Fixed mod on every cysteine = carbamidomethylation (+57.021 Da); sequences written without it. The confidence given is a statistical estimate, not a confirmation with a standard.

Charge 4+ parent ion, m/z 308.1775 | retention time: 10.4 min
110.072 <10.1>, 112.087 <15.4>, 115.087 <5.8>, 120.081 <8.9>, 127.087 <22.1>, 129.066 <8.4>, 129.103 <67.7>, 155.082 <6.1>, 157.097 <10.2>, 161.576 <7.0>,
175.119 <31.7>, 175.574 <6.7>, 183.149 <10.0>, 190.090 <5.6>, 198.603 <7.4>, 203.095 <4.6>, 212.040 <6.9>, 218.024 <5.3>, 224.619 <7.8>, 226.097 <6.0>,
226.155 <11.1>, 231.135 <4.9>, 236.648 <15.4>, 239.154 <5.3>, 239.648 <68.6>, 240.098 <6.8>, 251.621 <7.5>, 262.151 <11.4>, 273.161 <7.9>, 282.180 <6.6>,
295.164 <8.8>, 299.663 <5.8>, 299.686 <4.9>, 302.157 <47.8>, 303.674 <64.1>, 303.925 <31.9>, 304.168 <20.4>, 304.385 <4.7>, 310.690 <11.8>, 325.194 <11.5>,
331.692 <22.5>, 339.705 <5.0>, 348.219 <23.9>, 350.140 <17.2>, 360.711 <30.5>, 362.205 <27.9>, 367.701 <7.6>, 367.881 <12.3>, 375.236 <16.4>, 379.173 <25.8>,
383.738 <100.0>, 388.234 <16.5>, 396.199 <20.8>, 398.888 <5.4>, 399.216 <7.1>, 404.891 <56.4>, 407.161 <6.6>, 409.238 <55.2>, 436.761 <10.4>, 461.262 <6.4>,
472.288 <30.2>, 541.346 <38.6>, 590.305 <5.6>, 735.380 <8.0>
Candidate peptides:
  QQRPLEFRR: near certain, 99%
Precursor error: +1.6 ppm
Explained intensity: 37%
From protein: Myeloid leukemia factor 2 (MLF2, Q15773)
Position in protein: 205-213
Assigned peaks:
- 112.087: immonium R-NH3
- 120.081: immonium F
- 175.119: y1
- 198.603: b3-NH3 2+
- 231.135: y3-NH3 2+
- 239.648: y3 2+
- 240.098: b2-NH3
- 273.161: y6 3+
- 295.164: y4-H2O 2+
- 303.674: precursor-H2O 4+
- 303.925: precursor-H2O 4+ 13C
- 304.168: y4 2+
- 325.194: y7 3+
- 360.711: y5 2+
- 367.701: b6-H2O 2+
- 367.881: y8 3+
- 396.199: b3-NH3
- 409.238: y6 2+
- 461.262: y3-NH3
- 590.305: y4-NH3
- 735.380: b6-NH3

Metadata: Organism: Homo sapiens. Experimental condition: strain: U2OS; material: cells; method: Q Exactive HF; fraction: F6. Proteolytic enzyme: trypsin. Precursor fragmentation: HCD.